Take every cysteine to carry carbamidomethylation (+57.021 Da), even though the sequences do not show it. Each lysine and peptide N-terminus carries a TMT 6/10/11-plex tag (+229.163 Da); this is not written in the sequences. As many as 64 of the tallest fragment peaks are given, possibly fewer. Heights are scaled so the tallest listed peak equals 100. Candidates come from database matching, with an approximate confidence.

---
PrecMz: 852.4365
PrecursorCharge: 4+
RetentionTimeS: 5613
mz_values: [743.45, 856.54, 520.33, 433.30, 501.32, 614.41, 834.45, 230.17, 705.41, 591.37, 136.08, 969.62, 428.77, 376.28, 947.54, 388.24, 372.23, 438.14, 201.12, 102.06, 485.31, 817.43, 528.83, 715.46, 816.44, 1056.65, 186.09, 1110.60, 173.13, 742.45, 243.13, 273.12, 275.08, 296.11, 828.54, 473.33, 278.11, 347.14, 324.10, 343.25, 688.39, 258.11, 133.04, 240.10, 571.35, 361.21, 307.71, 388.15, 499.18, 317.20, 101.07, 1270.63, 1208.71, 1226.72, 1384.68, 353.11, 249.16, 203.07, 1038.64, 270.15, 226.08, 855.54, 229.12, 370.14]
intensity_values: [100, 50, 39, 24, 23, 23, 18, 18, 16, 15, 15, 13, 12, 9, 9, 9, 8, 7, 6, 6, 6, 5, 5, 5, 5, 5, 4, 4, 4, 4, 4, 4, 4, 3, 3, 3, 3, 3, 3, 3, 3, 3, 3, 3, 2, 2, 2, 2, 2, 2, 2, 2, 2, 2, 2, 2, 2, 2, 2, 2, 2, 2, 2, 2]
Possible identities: {"SAILEILSSTVEDSGQYNCYIENASGK": 0.99}
Modifications: only the fixed ones
Explained intensity: 87%
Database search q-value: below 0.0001
Precursor neutral mass: 3405.717 Da
Annotation: 743.45: b5; 856.54: b6; 520.33: y3; 433.30: y2; 501.32: b3; 614.41: b4; 834.45: y6; 230.17: cleaved tag; 705.41: y5; 591.37: y4; 136.08: Imm-Y; 969.62: b7; 376.28: y1; 947.54: y7; 388.24: b2; 438.14: internal YNC; 201.12: internal LS; 102.06: Imm-E; 817.43: y6-NH3; 715.46: a5; 816.44: y6-H2O; 1056.65: b8; 186.09: internal GQ; 1110.60: y8; 173.13: internal LS-CO; 243.13: internal LE; 273.12: internal SGQ; 275.08: internal NC; 296.11: internal CY-CO; 828.54: a6; 473.33: a3; 278.11: internal YN; 324.10: internal CY; 688.39: y5-NH3; 133.04: Imm-C(cam); 388.15: internal DSGQ; 317.20: b1; 101.07: Imm-Q; 1270.63: y9; 1226.72: b10-H2O; 1384.68: y10; 203.07: internal DS; 1038.64: b8-H2O; 229.12: internal VE

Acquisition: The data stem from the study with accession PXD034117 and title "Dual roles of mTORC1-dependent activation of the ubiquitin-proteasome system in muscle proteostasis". In terms of species, the sample is from Mus musculus. Sample conditions: material: skeletal muscle. Proteolytic enzyme: trypsin. Run on Q Exactive HF.